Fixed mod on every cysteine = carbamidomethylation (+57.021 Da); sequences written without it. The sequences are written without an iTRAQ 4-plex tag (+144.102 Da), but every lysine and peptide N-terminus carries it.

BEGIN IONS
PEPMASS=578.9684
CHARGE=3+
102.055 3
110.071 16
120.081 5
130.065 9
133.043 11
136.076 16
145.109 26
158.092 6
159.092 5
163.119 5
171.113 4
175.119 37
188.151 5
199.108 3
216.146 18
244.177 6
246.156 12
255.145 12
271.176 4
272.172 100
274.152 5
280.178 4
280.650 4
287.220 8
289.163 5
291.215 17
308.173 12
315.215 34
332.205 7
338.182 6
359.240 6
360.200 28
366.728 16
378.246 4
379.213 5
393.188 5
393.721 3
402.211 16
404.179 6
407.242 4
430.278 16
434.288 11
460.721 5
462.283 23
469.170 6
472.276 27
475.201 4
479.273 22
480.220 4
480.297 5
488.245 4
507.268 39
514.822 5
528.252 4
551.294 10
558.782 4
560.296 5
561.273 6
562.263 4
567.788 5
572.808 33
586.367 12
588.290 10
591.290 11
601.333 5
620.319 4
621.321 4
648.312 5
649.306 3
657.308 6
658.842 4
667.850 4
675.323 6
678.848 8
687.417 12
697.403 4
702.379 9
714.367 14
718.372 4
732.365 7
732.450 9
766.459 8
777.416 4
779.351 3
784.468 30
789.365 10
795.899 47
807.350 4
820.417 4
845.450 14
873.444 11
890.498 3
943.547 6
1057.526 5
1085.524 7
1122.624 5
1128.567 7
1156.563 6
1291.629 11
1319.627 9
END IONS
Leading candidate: unassigned

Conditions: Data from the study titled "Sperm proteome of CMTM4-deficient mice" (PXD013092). The sample is from Mus musculus. Experimental condition: material: sperm; itraq mix: Cmtm4 knockout and wild type. Enzyme used for proteolysis: trypsin. Instrument = Q Exactive.